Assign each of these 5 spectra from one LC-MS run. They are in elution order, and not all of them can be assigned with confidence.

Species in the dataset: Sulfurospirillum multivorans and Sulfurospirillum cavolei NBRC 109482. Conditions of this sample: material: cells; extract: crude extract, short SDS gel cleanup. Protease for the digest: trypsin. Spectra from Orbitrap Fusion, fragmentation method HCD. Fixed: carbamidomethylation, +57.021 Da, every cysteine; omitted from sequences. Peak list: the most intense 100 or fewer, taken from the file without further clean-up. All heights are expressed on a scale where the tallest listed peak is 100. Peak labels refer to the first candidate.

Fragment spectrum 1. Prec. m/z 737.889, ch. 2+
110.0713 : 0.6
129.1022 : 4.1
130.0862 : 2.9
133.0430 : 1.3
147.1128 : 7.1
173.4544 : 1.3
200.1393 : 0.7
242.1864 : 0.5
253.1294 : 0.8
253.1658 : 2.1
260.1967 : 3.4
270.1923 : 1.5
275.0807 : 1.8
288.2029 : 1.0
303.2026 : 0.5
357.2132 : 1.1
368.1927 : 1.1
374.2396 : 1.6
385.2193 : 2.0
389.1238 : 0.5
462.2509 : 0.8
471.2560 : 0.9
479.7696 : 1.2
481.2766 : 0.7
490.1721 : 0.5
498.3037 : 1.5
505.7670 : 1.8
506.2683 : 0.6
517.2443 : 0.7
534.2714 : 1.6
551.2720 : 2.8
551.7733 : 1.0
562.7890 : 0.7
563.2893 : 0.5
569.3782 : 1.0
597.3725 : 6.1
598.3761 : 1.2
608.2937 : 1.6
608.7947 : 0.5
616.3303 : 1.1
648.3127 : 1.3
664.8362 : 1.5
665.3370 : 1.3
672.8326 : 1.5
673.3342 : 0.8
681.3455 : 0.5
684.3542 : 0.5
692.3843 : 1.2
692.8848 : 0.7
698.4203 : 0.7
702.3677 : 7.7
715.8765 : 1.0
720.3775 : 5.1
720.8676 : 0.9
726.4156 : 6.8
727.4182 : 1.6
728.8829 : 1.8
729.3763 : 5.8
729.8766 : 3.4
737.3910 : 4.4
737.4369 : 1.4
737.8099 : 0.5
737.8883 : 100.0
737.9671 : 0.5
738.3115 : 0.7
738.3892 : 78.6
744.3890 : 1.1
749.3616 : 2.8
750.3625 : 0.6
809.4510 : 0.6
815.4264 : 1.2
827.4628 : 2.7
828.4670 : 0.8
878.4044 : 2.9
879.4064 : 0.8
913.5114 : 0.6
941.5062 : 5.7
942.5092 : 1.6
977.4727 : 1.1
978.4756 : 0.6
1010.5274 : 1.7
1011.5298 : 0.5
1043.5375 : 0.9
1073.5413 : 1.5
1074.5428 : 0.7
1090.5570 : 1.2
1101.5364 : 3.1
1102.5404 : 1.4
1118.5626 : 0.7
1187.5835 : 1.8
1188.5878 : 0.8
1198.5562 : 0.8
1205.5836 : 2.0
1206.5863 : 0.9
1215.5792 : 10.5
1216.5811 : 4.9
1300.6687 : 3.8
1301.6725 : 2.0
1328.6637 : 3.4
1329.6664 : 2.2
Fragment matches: 147.1128 -> y1, 260.1967 -> y2, 374.2396 -> y3, 534.2714 -> y4, 648.3127 -> y5, 749.3616 -> y6, 878.4044 -> y7, 977.4727 -> y8, 1090.5570 -> y9, 1205.5836 -> y10, 681.3455 -> y11++, 270.1923 -> b2, 385.2193 -> b3, 498.3037 -> b4, 597.3725 -> b5, 726.4156 -> b6, 827.4628 -> b7, 941.5062 -> b8, 471.2560 -> b8++, 1101.5364 -> b9, 551.2720 -> b9++, 1215.5792 -> b10, 608.2937 -> b10++, 1328.6637 -> b11, 664.8362 -> b11++, 129.1022 -> y1-H2O, 130.0862 -> y1-NH3, 242.1864 -> y2-H2O, 357.2132 -> y3-NH3, 517.2443 -> y4-NH3, 1187.5835 -> y10-H2O, 672.8326 -> y11-NH3++, 253.1658 -> b2-NH3, 368.1927 -> b3-NH3, 481.2766 -> b4-NH3, 809.4510 -> b7-H2O, 462.2509 -> b8-H2O++, 1198.5562 -> b10-NH3, 569.3782 -> a5, 698.4203 -> a6, 913.5114 -> a8, 1073.5413 -> a9, 1300.6687 -> a11, 728.8829 -> parent-H2O++, 729.3763 -> parent-NH3++, 737.8883 -> parent++, 275.0807 -> internal NC, 389.1238 -> internal NCN, 490.1721 -> internal TNCN, 133.0430 -> imm C(cam), 551.7733 -> b9++ 13C, 598.3761 -> b5 13C, 608.7947 -> b10++ 13C, 665.3370 -> b11++ 13C, 673.3342 -> y11-NH3++ 13C, 727.4182 -> b6 13C, 729.8766 -> parent-NH3++ 13C, 738.3892 -> parent++ 13C, 750.3625 -> y6 13C, 828.4670 -> b7 13C, 879.4064 -> y7 13C, 942.5092 -> b8 13C, 978.4756 -> y8 13C, 1074.5428 -> a9 13C, 1102.5404 -> b9 13C, 1188.5878 -> y10-H2O 13C, 1206.5863 -> y10 13C, 1216.5811 -> b10 13C, 1301.6725 -> a11 13C, 1329.6664 -> b11 13C
First choice: LRDLVETNCNIK (confidence 0.99)
Mods: only the fixed ones | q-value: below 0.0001 | Stretches of unproven order: none
Looks chimeric with: SASSVDIAGAPTSPSK, 2+, precursor 737.87. Ions: 616.3303 -> y6, 744.3890 -> y8, 815.4264 -> y9, 1043.5375 -> y11

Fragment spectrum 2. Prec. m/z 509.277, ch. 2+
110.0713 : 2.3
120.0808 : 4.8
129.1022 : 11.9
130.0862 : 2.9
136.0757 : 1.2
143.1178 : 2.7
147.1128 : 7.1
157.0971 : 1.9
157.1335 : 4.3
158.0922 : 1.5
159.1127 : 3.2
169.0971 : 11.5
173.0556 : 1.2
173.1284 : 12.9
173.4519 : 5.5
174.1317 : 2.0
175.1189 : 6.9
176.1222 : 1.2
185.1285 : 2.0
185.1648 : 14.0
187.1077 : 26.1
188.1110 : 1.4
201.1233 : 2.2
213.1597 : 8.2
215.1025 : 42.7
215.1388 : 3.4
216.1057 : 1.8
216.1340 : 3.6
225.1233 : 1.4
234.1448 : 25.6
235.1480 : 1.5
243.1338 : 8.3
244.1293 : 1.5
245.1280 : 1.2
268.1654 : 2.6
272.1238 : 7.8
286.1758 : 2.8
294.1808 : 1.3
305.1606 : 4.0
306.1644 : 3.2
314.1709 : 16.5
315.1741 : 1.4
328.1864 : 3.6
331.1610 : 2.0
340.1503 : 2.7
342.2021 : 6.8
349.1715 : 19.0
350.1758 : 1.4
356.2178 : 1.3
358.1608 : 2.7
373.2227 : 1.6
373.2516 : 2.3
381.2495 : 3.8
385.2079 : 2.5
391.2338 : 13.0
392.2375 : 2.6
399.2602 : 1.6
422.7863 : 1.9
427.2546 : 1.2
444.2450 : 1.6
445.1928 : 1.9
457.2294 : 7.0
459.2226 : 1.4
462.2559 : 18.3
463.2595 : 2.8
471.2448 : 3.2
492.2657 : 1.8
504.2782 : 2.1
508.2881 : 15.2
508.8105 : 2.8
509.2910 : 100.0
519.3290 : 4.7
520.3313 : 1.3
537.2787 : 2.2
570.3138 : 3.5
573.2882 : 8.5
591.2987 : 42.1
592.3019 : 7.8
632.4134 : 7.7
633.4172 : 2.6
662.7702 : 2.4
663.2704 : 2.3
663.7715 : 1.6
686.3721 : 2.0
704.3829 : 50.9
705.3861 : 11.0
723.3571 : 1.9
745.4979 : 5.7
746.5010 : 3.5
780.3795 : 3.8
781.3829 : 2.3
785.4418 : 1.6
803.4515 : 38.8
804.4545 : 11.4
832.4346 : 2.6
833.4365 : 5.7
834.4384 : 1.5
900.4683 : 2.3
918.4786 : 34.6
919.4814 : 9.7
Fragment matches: 147.1128 -> y1, 234.1448 -> y2, 349.1715 -> y3, 462.2559 -> y4, 591.2987 -> y5, 704.3829 -> y6, 803.4515 -> y7, 918.4786 -> y8, 215.1025 -> b2, 314.1709 -> b3, 427.2546 -> b4, 129.1022 -> y1-H2O, 130.0862 -> y1-NH3, 216.1340 -> y2-H2O, 331.1610 -> y3-H2O, 444.2450 -> y4-H2O, 573.2882 -> y5-H2O, 686.3721 -> y6-H2O, 785.4418 -> y7-H2O, 900.4683 -> y8-H2O, 187.1077 -> a2, 286.1758 -> a3, 399.2602 -> a4, 185.1648 -> internal VI-CO, 213.1597 -> internal VI, 215.1388 -> internal IE-CO, 225.1233 -> internal IE-H2O, 243.1338 -> internal IE, 328.1864 -> internal DVI, 340.1503 -> internal EID-H2O, 342.2021 -> internal VIE, 356.2178 -> internal IEI, 358.1608 -> internal EID, 445.1928 -> internal EIDS, 457.2294 -> internal DVIE, 471.2448 -> internal IEID, 188.1110 -> a2 13C, 216.1057 -> b2 13C, 235.1480 -> y2 13C, 315.1741 -> b3 13C, 350.1758 -> y3 13C, 463.2595 -> y4 13C, 592.3019 -> y5 13C, 705.3861 -> y6 13C, 804.4545 -> y7 13C, 919.4814 -> y8 13C
First choice: VDVIEIDSK (confidence 0.99)
Mods: none | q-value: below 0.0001 | Stretches of unproven order: none

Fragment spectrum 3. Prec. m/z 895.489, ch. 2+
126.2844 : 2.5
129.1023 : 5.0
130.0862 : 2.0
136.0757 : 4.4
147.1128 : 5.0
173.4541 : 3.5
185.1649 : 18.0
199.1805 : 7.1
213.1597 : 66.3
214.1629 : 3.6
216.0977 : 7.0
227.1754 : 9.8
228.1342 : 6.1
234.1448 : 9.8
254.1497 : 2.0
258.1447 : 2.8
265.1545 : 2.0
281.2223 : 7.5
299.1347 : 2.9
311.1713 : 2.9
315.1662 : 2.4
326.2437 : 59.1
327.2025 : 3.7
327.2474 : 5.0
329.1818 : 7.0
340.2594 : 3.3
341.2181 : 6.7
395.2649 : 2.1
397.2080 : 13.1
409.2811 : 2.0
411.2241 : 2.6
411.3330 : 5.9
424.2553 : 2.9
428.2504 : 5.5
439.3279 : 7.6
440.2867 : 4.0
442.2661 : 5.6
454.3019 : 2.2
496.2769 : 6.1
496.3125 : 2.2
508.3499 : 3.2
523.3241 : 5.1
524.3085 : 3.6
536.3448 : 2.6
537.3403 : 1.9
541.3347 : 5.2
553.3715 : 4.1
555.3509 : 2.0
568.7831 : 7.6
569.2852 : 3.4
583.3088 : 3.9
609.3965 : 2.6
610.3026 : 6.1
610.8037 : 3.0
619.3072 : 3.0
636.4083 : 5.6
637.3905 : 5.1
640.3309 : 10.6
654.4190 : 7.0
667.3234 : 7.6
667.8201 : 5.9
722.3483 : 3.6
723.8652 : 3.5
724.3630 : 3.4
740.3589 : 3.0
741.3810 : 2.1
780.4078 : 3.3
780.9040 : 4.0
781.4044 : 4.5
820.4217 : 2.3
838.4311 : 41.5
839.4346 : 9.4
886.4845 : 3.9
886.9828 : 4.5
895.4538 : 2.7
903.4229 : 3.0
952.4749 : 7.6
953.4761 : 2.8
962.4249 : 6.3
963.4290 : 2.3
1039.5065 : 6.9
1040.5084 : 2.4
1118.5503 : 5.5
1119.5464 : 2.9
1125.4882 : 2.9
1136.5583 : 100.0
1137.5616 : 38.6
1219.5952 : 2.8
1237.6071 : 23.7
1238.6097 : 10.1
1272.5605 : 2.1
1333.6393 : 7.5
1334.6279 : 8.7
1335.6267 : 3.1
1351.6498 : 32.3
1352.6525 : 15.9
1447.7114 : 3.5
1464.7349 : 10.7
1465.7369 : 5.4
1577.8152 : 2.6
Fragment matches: 147.1128 -> y1, 234.1448 -> y2, 397.2080 -> y3, 496.2769 -> y4, 583.3088 -> y5, 640.3309 -> y6, 741.3810 -> y7, 838.4311 -> y8, 952.4749 -> y9, 1039.5065 -> y10, 1136.5583 -> y11, 568.7831 -> y11++, 1237.6071 -> y12, 619.3072 -> y12++, 1351.6498 -> y13, 1464.7349 -> y14, 1577.8152 -> y15, 213.1597 -> b2, 326.2437 -> b3, 439.3279 -> b4, 553.3715 -> b5, 654.4190 -> b6, 129.1023 -> y1-H2O, 130.0862 -> y1-NH3, 820.4217 -> y8-H2O, 1118.5503 -> y11-H2O, 1219.5952 -> y12-H2O, 610.3026 -> y12-H2O++, 1333.6393 -> y13-H2O, 1334.6279 -> y13-NH3, 667.3234 -> y13-H2O++, 1447.7114 -> y14-NH3, 723.8652 -> y14-H2O++, 780.4078 -> y15-H2O++, 780.9040 -> y15-NH3++, 536.3448 -> b5-NH3, 636.4083 -> b6-H2O, 637.3905 -> b6-NH3, 185.1649 -> a2, 411.3330 -> a4, 886.4845 -> parent-H2O++, 199.1805 -> internal LL-CO, 216.0977 -> internal NT, 227.1754 -> internal LL, 228.1342 -> internal LN, 299.1347 -> internal PSN, 311.1713 -> internal LNT-H2O, 329.1818 -> internal LNT, 340.2594 -> internal LLL, 341.2181 -> internal LLN, 442.2661 -> internal LLNT, 454.3019 -> internal LLLN, 136.0757 -> imm Y, 214.1629 -> b2 13C, 327.2474 -> b3 13C, 569.2852 -> y11++ 13C, 610.8037 -> y12-H2O++ 13C, 667.8201 -> y13-H2O++ 13C, 724.3630 -> y14-H2O++ 13C, 781.4044 -> y15-NH3++ 13C, 839.4346 -> y8 13C, 886.9828 -> parent-H2O++ 13C, 953.4761 -> y9 13C, 1040.5084 -> y10 13C, 1119.5464 -> y11-H2O 13C, 1137.5616 -> y11 13C, 1238.6097 -> y12 13C, 1335.6267 -> y13-NH3 13C, 1352.6525 -> y13 13C, 1465.7369 -> y14 13C
First choice: VLLLNTPSNPTGSVYSK (confidence 0.99)
Mods: none | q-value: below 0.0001 | Stretches of unproven order: V1-L2

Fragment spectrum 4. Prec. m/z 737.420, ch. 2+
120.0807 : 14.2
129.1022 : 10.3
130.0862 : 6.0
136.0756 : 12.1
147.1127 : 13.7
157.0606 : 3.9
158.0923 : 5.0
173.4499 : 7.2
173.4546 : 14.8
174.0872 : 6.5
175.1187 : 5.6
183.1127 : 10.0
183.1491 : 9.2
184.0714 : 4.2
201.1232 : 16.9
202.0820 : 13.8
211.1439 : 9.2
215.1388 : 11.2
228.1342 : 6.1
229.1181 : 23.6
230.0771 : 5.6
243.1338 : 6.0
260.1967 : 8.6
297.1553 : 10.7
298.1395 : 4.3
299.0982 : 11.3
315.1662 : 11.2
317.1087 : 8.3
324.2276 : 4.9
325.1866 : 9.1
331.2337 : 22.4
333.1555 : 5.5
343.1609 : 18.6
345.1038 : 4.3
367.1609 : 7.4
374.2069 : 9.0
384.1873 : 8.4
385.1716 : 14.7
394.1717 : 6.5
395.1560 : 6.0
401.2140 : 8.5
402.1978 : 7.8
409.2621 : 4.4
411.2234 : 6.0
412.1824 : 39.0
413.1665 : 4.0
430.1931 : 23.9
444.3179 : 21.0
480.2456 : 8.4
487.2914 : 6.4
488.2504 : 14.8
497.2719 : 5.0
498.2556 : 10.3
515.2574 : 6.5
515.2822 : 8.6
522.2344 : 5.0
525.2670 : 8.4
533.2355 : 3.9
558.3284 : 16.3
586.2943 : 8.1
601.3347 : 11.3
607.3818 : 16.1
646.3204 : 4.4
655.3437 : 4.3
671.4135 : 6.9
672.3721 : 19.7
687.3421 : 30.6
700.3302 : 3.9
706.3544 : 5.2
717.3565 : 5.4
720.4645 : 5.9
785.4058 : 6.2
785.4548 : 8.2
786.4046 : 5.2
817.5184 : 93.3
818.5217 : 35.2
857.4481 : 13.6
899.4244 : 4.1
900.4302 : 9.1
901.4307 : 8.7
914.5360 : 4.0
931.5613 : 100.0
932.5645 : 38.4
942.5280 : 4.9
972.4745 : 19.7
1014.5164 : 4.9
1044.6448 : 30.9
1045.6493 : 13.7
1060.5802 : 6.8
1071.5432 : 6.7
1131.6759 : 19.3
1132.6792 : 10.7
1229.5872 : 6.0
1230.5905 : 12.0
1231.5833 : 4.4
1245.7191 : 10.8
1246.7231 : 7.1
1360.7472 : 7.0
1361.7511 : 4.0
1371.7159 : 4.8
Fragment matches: 147.1127 -> y1, 260.1967 -> y2, 331.2337 -> y3, 444.3179 -> y4, 607.3818 -> y5, 720.4645 -> y6, 817.5184 -> y7, 409.2621 -> y7++, 931.5613 -> y8, 1044.6448 -> y9, 1131.6759 -> y10, 1245.7191 -> y11, 1360.7472 -> y12, 229.1181 -> b2, 343.1609 -> b3, 430.1931 -> b4, 129.1022 -> y1-H2O, 130.0862 -> y1-NH3, 914.5360 -> y8-NH3, 412.1824 -> b4-H2O, 413.1665 -> b4-NH3, 525.2670 -> b5-H2O, 201.1232 -> a2, 315.1662 -> a3, 402.1978 -> a4, 174.0872 -> internal NS-CO, 183.1491 -> internal PL-CO, 184.0714 -> internal NS-H2O, 202.0820 -> internal NS, 211.1439 -> internal PL, 228.1342 -> internal IN, 230.0771 -> internal DN, 299.0982 -> internal DNS-H2O, 317.1087 -> internal DNS, 325.1866 -> internal INP, 374.2069 -> internal PLY, 487.2914 -> internal PLYI, 488.2504 -> internal NPLY, 558.3284 -> internal PLYIA, 671.4135 -> internal PLYIAL, 136.0756 -> imm Y, 818.5217 -> y7 13C, 932.5645 -> y8 13C, 1045.6493 -> y9 13C, 1132.6792 -> y10 13C, 1246.7231 -> y11 13C, 1361.7511 -> y12 13C
First choice: LDNSINPLYIALK (confidence 0.99)
Mods: none | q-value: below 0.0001 | Stretches of unproven order: none
Looks chimeric with: NAFEALAYTCVDGITANPER, 3+, precursor 738.02. Ions: 175.1187 -> y1, 333.1555 -> b3, 401.2140 -> y3, 515.2574 -> y4, 533.2355 -> b5, 586.2943 -> y5, 646.3204 -> b6, 687.3421 -> y6, 717.3565 -> b7, 857.4481 -> y8, 972.4745 -> y9, 1071.5432 -> y10

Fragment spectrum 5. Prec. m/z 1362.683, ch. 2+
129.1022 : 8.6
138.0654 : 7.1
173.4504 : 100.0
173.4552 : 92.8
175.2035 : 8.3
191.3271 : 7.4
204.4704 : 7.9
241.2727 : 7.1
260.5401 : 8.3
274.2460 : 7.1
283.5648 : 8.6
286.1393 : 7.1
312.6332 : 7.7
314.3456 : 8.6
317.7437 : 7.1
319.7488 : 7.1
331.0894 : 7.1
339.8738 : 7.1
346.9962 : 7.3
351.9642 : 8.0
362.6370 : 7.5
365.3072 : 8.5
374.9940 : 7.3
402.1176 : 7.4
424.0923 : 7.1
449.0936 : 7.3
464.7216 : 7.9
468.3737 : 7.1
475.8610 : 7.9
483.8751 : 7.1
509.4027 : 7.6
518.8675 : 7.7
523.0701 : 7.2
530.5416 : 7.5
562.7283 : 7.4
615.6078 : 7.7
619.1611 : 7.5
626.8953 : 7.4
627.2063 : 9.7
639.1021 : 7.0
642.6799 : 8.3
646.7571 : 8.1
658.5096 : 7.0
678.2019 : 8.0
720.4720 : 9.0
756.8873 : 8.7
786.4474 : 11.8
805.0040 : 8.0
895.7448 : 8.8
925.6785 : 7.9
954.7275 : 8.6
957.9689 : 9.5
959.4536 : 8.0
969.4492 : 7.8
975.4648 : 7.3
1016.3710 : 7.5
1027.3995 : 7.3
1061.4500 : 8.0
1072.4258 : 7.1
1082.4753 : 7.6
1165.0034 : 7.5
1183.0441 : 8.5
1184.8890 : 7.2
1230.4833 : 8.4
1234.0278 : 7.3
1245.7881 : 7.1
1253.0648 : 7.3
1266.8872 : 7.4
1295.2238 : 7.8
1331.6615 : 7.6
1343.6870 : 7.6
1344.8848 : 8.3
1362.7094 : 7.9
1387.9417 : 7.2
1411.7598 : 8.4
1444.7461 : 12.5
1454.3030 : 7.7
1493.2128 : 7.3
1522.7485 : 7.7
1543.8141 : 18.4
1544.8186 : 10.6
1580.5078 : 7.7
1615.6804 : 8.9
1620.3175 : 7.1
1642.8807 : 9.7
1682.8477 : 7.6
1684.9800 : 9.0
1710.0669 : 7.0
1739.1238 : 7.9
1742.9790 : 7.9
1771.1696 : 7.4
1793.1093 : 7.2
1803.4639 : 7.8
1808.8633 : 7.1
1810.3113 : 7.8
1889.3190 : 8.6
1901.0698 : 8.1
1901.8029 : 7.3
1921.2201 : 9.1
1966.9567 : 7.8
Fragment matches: 786.4474 -> y7, 1331.6615 -> y12, 1444.7461 -> y13, 1543.8141 -> y14, 1642.8807 -> y15, 1082.4753 -> b10, 1544.8186 -> y14 13C
First choice: SDGTPTYNFVVVIDDALMGVNEVIR (confidence 0.60)